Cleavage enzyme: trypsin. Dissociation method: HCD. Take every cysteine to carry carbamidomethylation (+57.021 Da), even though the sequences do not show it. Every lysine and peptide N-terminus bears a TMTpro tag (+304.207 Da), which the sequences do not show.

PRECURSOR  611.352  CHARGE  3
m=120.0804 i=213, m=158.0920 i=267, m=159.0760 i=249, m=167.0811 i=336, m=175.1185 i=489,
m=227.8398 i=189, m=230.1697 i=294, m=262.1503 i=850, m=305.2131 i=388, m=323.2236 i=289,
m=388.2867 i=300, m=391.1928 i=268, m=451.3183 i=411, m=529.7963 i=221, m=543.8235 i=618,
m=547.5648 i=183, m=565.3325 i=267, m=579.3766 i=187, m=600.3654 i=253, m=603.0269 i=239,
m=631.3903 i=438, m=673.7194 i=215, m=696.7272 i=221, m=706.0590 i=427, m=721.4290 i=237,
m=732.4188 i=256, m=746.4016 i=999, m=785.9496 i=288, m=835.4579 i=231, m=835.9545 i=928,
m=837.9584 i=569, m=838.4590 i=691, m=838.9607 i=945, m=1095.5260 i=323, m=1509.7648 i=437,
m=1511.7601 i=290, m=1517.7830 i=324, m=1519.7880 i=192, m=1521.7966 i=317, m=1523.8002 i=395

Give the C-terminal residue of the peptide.
Arginine, R.

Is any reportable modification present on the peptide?
No.

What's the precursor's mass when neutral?
Mass (neutral) 1831.034 Da, computed as (m/z − 1.00728) × 3.

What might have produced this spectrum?
- KYADLLEESR 99%

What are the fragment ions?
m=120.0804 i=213 unassigned, m=158.0920 i=267 y1-NH3, m=159.0760 i=249 unassigned, m=167.0811 i=336 unassigned, m=175.1185 i=489 y1,
m=227.8398 i=189 unassigned, m=230.1697 i=294 unassigned, m=262.1503 i=850 y2, m=305.2131 i=388 tag ion, m=323.2236 i=289 unassigned,
m=388.2867 i=300 unassigned, m=391.1928 i=268 y3, m=451.3183 i=411 unassigned, m=529.7963 i=221 unassigned, m=543.8235 i=618 b4²⁺,
m=547.5648 i=183 unassigned, m=565.3325 i=267 unassigned, m=579.3766 i=187 unassigned, m=600.3654 i=253 b5²⁺, m=603.0269 i=239 unassigned,
m=631.3903 i=438 unassigned, m=673.7194 i=215 unassigned, m=696.7272 i=221 unassigned, m=706.0590 i=427 unassigned, m=721.4290 i=237 b7²⁺,
m=732.4188 i=256 unassigned, m=746.4016 i=999 y6, m=785.9496 i=288 b8²⁺, m=835.4579 i=231 unassigned, m=835.9545 i=928 unassigned,
m=837.9584 i=569 unassigned, m=838.4590 i=691 unassigned, m=838.9607 i=945 unassigned, m=1095.5260 i=323 y9, m=1509.7648 i=437 unassigned,
m=1511.7601 i=290 unassigned, m=1517.7830 i=324 unassigned, m=1519.7880 i=192 unassigned, m=1521.7966 i=317 unassigned, m=1523.8002 i=395 unassigned